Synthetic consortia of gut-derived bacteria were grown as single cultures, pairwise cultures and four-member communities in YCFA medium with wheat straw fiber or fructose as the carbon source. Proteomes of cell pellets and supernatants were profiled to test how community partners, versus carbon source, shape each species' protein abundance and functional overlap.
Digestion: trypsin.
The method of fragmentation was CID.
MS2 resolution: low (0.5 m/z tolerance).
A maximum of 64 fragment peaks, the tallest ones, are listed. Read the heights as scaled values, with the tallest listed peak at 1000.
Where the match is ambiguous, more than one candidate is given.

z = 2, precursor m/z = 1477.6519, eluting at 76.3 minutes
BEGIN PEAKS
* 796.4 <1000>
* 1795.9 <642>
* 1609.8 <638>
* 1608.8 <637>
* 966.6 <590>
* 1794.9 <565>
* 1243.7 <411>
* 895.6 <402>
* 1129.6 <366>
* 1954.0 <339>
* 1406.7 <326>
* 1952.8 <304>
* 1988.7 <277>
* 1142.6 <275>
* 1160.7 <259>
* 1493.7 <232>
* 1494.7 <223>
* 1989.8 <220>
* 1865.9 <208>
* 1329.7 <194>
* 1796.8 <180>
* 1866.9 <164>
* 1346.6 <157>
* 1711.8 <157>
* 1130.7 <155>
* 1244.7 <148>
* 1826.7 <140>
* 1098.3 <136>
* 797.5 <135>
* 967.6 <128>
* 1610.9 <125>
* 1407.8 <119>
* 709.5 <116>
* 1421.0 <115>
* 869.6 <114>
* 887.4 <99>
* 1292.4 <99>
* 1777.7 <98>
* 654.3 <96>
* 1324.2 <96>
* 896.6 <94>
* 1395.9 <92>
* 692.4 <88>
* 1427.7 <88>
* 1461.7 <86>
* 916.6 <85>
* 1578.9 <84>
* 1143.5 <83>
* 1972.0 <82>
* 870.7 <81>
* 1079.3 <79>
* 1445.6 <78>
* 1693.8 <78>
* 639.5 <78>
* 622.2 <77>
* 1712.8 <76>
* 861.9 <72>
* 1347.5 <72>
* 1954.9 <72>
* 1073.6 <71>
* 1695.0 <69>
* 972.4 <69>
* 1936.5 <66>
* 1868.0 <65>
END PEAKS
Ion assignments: 709.5 (y6), 796.4 (y7 +S), 895.6 (y8 +V), 966.6 (y9 +A), 1129.6 (y10 +Y), 1243.7 (y11 +N), 1406.7 (y12 +Y), 1493.7 (y13 +S), 1608.8 (y14 +D), 1794.9 (y15 +W), 1865.9 (y16 +A), 1952.8 (y17 +S), 887.4 (b9), 1160.7 (b12 +DSA), 1346.6 (b13 +W), 1461.7 (b14 +D), 1711.8 (b16 +SY), 692.4 (y6-NH3), 1777.7 (y15-NH3), 1142.6 (b12-H2O), 1329.7 (b13-NH3), 1693.8 (b16-H2O), 797.5 (y7 isotope), 896.6 (y8 isotope), 967.6 (y9 isotope), 1130.7 (y10 isotope), 1244.7 (y11 isotope), 1347.5 (b13 isotope), 1407.8 (y12 isotope), 1494.7 (y13 isotope), 1609.8 (y14 isotope), 1712.8 (b16 isotope), 1795.9 (y15 isotope), 1866.9 (y16 isotope), 1954.0 (y17 isotope)
Peptide matches:
1. AVEDAQSSVDSAWDSYNYAVSQYEAAK	0.99
Molecular formula: C128H184N32O49
Calculated mass: 2953.2890 Da
Intensity explained: 76%
Bond coverage: 13 of 26
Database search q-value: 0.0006